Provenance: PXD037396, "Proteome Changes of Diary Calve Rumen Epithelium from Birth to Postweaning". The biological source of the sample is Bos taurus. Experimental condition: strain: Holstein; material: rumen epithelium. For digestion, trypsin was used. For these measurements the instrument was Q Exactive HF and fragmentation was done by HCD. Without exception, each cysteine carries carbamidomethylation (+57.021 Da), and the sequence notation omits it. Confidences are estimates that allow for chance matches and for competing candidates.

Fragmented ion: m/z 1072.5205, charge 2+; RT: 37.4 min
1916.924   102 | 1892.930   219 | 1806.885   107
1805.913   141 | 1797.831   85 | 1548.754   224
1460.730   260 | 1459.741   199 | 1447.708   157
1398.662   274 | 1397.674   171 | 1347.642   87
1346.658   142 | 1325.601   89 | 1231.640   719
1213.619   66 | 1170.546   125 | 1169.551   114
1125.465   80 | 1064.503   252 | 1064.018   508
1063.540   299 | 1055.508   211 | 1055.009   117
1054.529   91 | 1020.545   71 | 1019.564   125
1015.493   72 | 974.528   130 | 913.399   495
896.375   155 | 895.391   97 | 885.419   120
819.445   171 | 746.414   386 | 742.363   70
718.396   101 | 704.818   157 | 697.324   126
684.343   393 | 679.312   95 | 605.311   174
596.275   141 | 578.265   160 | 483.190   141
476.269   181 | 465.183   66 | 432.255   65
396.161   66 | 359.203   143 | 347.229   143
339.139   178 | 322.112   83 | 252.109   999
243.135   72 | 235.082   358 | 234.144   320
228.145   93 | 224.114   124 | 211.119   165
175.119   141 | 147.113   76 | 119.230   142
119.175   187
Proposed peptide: NHSGSLTTDPDSLTLEEISK, 99%
Modified residues: none
Theoretical neutral mass: 2143.0281 Da
Mass error: -0.8 ppm
Bonds covered: 17 of 19
From protein: Transmembrane protease serine (TMPRSS11BNL, A0A3Q1MRJ0)
Position in protein: 142-161
Species: Bos taurus
Precursor neutral mass: 2143.026 Da
Residues the ladder does not order: P10-D11, S12-L13
Fragment assignments:
147.113	y1
224.114	a2
234.144	y2
235.082	b2-17
243.135	int LE
252.109	b2
322.112	b3-17
339.139	b3
347.229	y3
396.161	b4
465.183	b5-18
476.269	y4
483.190	b5
578.265	b6-18
596.275	b6
605.311	y5
679.312	b7-18
697.324	b7
704.818	b14-18^2
718.396	y6
819.445	y7
895.391	b9-18
896.375	b9-17
913.399	b9
1015.493	y19^2
1019.564	y9
1064.018	p-17^2
1125.465	b11
1213.619	y11-18
1231.640	y11
1325.601	b13
1346.658	y12
1447.708	y13
1548.754	y14
1797.831	b17
1805.913	y17
1892.930	y18